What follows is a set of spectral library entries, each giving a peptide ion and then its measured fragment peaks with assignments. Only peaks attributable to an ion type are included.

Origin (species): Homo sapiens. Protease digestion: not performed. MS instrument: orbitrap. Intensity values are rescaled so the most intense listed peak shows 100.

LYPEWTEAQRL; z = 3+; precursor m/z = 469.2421
(132.102, 19) = y1,
(136.075, 98) = imm(Y),
(159.092, 24) = imm(W),
(199.108, 39) = internal PE-CO,
(203.103, 7) = internal TE-CO,
(227.103, 71) = internal PE,
(231.095, 3) = internal TE,
(249.159, 79) = a2,
(271.176, 5) = y2-NH3,
(277.152, 12) = b2,
(288.132, 2) = internal WT,
(288.202, 11) = y2,
(356.199, 2) = b3-H2O,
(374.212, 13) = b3,
(399.234, 8) = y3-NH3,
(413.180, 22) = internal PEW,
(416.259, 23) = y3,
(487.298, 100) = y4,
(503.255, 16) = b4,
(514.226, 4) = internal PEWT,
(556.273, 3) = y9-H2O++,
(598.328, 12) = y5-H2O,
(616.340, 88) = y5,
(699.378, 4) = y6-H2O,
(717.389, 40) = y6,
(790.379, 2) = b6,
(885.447, 10) = y7-H2O,
(903.465, 44) = y7,
(1014.492, 7) = y8-H2O,
(1032.508, 23) = y8,
(1405.705, 50) = prec
Match confidence: 0.99

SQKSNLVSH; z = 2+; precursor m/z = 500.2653
(72.082, 8) = imm(V),
(84.045, 2) = imm(Q-NH3),
(84.081, 37) = imm(K-NH3),
(86.097, 5) = imm(L/I),
(101.072, 2) = imm(Q),
(101.108, 1) = imm(K),
(110.072, 37) = imm(H),
(156.077, 100) = y1,
(188.103, 3) = a2,
(198.088, 2) = b2-H2O,
(199.070, 9) = b2-NH3,
(202.082, 2) = internal SN,
(216.098, 36) = b2,
(225.098, 25) = y2-H2O,
(243.109, 78) = y2,
(315.167, 14) = internal SNL,
(327.163, 3) = b3-NH3,
(342.175, 10) = y3,
(344.193, 2) = b3,
(383.712, 2) = y7-H2O++,
(413.215, 2) = b4-H2O,
(414.235, 6) = internal SNLV,
(431.228, 3) = b4,
(447.739, 2) = y8-H2O++,
(448.240, 9) = y8-NH3++,
(455.258, 3) = y4,
(569.301, 11) = y5,
(638.326, 3) = y6-H2O,
(656.335, 62) = y6,
(658.345, 3) = b6,
(757.420, 5) = b7,
(767.414, 8) = y7-NH3,
(784.430, 80) = y7,
(844.446, 8) = b8,
(999.517, 79) = prec
Match confidence: 0.99

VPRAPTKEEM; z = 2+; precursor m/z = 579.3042
(84.045, 4) = imm(E-H2O),
(84.081, 13) = imm(K-NH3),
(102.055, 6) = imm(E),
(104.053, 4) = imm(M),
(150.058, 16) = y1,
(169.134, 1) = a2,
(197.128, 1) = b2,
(241.083, 2) = internal EE-H2O,
(259.093, 5) = internal EE,
(261.090, 19) = y2-H2O,
(279.099, 2) = y2,
(353.229, 5) = b3,
(375.732, 1) = b7++,
(390.133, 2) = y3-H2O,
(424.266, 2) = b4,
(495.775, 3) = b9-H2O++,
(570.292, 2) = prec-H2O++,
(570.792, 3) = prec-NH3++,
(604.359, 6) = b6-H2O,
(622.367, 13) = b6,
(651.391, 6) = internal PRAPTK,
(750.462, 32) = b7,
(879.499, 49) = b8,
(961.472, 2) = y8,
(1008.547, 36) = b9,
(1058.525, 21) = y9,
(1157.596, 100) = prec
Match confidence: 0.99